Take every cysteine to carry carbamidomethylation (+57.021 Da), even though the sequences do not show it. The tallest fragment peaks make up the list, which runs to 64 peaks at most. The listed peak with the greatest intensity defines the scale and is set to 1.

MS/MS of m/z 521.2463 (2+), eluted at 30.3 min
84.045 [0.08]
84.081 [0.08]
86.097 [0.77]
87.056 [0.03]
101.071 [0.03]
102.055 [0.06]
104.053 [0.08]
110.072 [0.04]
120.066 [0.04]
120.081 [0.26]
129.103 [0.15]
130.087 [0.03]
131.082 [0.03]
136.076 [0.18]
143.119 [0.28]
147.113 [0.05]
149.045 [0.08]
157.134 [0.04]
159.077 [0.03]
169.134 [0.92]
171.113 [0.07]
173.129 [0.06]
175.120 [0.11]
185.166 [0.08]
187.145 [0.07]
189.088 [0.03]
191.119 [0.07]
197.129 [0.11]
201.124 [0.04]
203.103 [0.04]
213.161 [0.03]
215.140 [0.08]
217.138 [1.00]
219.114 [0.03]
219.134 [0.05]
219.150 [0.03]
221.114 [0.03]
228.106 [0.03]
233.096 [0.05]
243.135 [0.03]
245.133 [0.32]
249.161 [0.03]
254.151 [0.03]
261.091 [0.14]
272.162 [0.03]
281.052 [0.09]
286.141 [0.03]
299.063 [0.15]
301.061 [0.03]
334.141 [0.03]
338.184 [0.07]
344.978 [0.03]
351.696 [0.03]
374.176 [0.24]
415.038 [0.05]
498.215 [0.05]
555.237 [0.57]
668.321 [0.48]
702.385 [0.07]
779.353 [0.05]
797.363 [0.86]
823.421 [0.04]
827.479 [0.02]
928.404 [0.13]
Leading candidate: LMEIGCYR [0.99]
Modifications: only the fixed ones
Molecular formula: C44H72N12O13S2
Calculated mass: 1040.4783 Da
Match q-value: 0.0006
Residues whose order the peaks leave open: none
Labelled peaks: 84.045 [immonium E-H2O]; 86.097 [immonium L/I]; 102.055 [immonium E]; 104.053 [immonium M]; 136.076 [immonium Y]; 143.119 [int. IG-CO]; 171.113 [int. IG]; 175.120 [y1]; 215.140 [int. EI-CO]; 217.138 [a2]; 233.096 [int. ME-CO]; 243.135 [int. EI]; 245.133 [b2]; 261.091 [int. ME]; 338.184 [y2]; 374.176 [b3]; 498.215 [y3]; 555.237 [y4]; 668.321 [y5]; 779.353 [y6-H2O]; 797.363 [y6]; 928.404 [y7]

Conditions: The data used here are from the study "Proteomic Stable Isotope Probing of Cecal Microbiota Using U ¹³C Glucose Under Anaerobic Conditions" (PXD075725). The sample: organism: mouse cecal microbiota; treatment: 100% U-13C glucose labelling; medium: deoxygenated M9 medium with 0.3 g/L sodium thioglycolate; setting: anaerobic incubation. Enzyme used for proteolysis: trypsin. Spectra were acquired by HCD fragmentation; the instrument was Orbitrap Fusion Lumos.